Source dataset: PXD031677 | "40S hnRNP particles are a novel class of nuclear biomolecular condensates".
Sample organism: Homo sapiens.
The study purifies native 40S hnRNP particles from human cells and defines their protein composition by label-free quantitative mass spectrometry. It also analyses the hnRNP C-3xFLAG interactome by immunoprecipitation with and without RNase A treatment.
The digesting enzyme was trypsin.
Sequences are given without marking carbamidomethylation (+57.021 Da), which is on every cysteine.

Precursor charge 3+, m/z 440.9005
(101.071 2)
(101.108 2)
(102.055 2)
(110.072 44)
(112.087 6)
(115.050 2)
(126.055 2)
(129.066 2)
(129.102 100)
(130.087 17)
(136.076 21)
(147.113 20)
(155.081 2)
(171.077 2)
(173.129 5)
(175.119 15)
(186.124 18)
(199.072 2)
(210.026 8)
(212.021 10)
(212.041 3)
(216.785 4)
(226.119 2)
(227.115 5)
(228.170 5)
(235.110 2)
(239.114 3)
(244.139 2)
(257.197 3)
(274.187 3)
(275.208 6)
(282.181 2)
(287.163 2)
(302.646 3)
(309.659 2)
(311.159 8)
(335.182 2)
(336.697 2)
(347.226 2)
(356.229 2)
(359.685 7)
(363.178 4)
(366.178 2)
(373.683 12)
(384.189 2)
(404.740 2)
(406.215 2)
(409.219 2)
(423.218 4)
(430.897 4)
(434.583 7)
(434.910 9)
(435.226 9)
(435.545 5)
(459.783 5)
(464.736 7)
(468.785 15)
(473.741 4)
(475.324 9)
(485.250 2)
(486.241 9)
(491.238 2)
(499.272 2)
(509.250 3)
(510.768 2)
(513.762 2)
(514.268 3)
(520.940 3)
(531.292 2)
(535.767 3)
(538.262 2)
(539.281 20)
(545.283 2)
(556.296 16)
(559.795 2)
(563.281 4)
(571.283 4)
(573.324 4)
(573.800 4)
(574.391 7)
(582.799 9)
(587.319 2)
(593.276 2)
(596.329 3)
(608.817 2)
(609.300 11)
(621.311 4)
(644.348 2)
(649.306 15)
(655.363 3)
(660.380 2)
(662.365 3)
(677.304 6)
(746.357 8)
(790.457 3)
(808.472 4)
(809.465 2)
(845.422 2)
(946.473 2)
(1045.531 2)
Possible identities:
1) SRGQGYVGGQRR, 0.99
Modified residues: none | Molecular formula: C53H89N23O17 | Mass error: -0.8 ppm | Bond coverage: 6 of 11 | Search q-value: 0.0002 | Source protein: Heterogeneous nuclear ribonucleoprotein U-like protein 2 (HNRNPUL2, Q1KMD3) | Organism: Homo sapiens | Measured neutral mass: 1319.680 Da | Stretches of unproven order: S1-R2, Q4-G5, G8-R11
Identified fragments: imm Y 136.076; y10^2+ 539.281; y5-NH3 556.296; b6 649.306; y1 175.119; parent-NH3^3+ 435.226; b5 486.241; imm R-NH3 112.087; b2-NH3 227.115; b11^2+ 573.800; y5 573.324; a6 621.311; y6-NH3 655.363; imm Q 101.071; y11-NH3^2+ 608.817; y5^2+ 287.163; b2 244.139; y4-NH3 499.272; b7-NH3^2+ 366.178; y9^2+ 510.768; b5-NH3^2+ 235.110; y6^2+ 336.697